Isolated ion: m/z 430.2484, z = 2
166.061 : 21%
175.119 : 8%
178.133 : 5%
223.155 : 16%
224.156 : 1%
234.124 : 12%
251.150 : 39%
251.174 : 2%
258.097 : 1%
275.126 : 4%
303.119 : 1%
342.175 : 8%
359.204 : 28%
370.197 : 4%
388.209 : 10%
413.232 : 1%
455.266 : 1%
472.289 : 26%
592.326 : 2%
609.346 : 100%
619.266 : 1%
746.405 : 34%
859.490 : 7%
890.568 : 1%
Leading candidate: IHHIPSR
Estimated confidence: very high, 99%
Elemental formula: C38H62N14O9
Theoretical neutral mass: 858.4824 Da
Protein's organism: Homo sapiens
Measured neutral mass: 858.482 Da
Peptide ends: one end was not made by the enzyme
Matched peaks: 175.119: y1, 223.155: a2, 251.150: b2, 275.126: internal-HH, 342.175: y3-NH3, 359.204: y3, 370.197: b3-H2O, 388.209: b3, 455.266: y4-NH3, 472.289: y4, 592.326: y5-NH3, 609.346: y5, 746.405: y6, 859.490: precursor

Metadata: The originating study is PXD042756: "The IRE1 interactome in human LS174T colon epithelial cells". Sample: Homo sapiens. Experimental condition: strain: LS174T; material: colon epithelial cell line. The proteins had been digested by trypsin. The measurements were made on Q Exactive. The software merged each recognised isotope cluster into one peak at charge 1.